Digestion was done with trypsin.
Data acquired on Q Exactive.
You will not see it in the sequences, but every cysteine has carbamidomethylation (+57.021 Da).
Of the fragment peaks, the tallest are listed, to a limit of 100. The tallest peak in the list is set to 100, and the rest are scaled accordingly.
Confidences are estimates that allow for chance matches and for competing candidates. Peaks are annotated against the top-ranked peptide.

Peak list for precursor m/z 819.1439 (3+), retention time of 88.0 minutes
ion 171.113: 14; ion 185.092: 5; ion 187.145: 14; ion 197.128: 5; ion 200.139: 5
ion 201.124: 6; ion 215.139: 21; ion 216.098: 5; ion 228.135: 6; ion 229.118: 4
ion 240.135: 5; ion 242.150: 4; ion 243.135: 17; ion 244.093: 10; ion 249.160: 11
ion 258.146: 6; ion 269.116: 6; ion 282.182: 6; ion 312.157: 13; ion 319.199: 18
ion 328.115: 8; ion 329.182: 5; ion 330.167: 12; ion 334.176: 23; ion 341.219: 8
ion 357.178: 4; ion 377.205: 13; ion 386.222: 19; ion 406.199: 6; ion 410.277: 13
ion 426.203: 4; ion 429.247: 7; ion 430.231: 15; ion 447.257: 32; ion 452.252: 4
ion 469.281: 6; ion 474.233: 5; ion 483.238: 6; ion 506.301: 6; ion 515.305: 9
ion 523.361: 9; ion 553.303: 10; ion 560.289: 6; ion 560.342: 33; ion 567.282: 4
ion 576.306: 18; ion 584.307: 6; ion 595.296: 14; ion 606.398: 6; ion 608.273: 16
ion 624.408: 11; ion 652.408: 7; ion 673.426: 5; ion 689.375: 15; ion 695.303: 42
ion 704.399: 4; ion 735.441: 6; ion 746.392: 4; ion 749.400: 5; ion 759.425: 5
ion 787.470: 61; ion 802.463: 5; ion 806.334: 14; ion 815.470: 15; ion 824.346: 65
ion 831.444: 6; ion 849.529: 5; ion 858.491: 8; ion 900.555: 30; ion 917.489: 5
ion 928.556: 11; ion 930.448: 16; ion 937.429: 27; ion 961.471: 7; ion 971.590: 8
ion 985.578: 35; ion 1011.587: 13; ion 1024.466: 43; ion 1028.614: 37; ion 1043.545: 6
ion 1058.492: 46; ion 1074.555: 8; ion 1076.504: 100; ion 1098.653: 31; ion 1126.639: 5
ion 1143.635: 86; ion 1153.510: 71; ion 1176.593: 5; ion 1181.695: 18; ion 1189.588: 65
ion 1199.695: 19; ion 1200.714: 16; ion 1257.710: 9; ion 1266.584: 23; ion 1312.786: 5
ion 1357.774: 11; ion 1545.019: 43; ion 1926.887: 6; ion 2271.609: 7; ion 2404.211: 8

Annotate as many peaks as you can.
319.20  y3 +TAK
560.34  y5 +LQ
673.43  y6 +I
787.47  y7 +N
900.56  y8 +L
971.59  y9 +A
1028.61  y10 +G
1143.64  y11 +D
1357.77  y13 +TI
171.11  b2 +AV
334.18  b3 +Y
447.26  b4 +L
576.31  b5 +E
704.40  b6 +K
985.58  b9 +PLA
1098.65  b10 +I
1199.70  b11 +T
1312.79  b12 +I
200.14  y2-H2O
201.12  y2-NH3
430.23  y4-NH3
1011.59  y10-NH3
506.30  y10-NH3++
429.25  b4-H2O
1181.70  b11-H2O
242.15  internal-GAL
244.09  internal-DGA
282.18  internal-PLA
312.16  internal-TID-H2O
330.17  internal-TID
341.22  internal-LNI
357.18  internal-IDGA
406.20  internal-YLE
410.28  internal-KPLA
469.28  internal-NILQ

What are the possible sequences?
AVYLEKPLAITIDGALNILQTAK
Confidence: secure, 99%
Other candidates: none in contention
Further peaks fit a co-eluting peptide: DPDPLHSVSQIIESIESCATEK [z=3] - b3 328.12, y3 377.21, y5 608.27, y6 695.30, y7 824.35, y8 937.43, y9 1024.47, b10 1076.50, y10 1153.51, b11 1189.59, y11 1266.58